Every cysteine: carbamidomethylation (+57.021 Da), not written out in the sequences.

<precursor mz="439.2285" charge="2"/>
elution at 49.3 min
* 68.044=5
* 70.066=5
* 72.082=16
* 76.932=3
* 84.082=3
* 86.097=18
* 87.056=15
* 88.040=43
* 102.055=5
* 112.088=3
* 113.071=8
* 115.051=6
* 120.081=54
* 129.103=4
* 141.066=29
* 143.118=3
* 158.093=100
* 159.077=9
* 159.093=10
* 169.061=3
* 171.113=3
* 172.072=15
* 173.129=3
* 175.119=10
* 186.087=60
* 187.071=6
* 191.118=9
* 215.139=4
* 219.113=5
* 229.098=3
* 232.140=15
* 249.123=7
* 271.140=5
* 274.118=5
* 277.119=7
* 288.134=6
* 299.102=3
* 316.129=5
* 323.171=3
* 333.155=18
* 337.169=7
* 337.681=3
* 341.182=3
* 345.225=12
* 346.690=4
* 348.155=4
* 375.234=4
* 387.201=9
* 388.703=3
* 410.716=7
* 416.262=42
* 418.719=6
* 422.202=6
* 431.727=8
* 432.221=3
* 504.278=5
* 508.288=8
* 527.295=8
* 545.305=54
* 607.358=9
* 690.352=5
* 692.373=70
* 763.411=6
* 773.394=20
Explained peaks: 175.119 -> y1, 232.140 -> y2, 345.225 -> y3, 416.262 -> y4, 545.305 -> y5, 692.373 -> y6, 346.690 -> y6^2+, 763.411 -> y7, 186.087 -> b2, 333.155 -> b3, 527.295 -> y5-H2O, 337.681 -> y6-H2O^2+, 169.061 -> b2-NH3, 316.129 -> b3-NH3, 87.056 -> a1, 158.093 -> a2, 143.118 -> internal-IG-CO, 171.113 -> internal-IG, 191.118 -> internal-AF-CO, 219.113 -> internal-AF, 249.123 -> internal-FE-CO, 277.119 -> internal-FE, 348.155 -> internal-AFE, 86.097 -> Imm-L/I, 102.055 -> Imm-E, 112.088 -> Imm-R-NH3, 120.081 -> Imm-F
Assignment: NAFEAIGR (90%)
PTMs: none
Mass error: -3.3 ppm
Share of listed intensity explained: 65%
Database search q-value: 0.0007
Protein: Mitochondrial 2-oxoglutarate/malate carrier protein (WBGene00090651, A0A2A6BUV7)
Location: 150-157
Species: Pristionchus pacificus
Residues whose order the peaks leave open: none

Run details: The study covers Caenorhabditis briggsae and Pristionchus pacificus. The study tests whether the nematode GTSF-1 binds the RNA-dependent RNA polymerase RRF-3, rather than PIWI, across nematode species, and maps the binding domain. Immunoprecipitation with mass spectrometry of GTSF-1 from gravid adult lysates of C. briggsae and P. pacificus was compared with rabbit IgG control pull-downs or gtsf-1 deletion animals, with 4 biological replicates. Gravid adult lysate immunoprecipitation; short SDS-PAGE run, in-gel trypsin digestion, StageTip desalting; nano-LC C18 94 min gradient on Q Exactive Plus, top 10 data-dependent acquisition, label-free quantification with MaxQuant. Conditions of this sample: material: whole animals (gravid adults); genotype: wild type; treatment: IgG control (rabbit IgG); time: adult; extract: immunoprecipitation. Protein cleavage by trypsin. Acquisition details: instrument Q Exactive Plus, fragmentation HCD.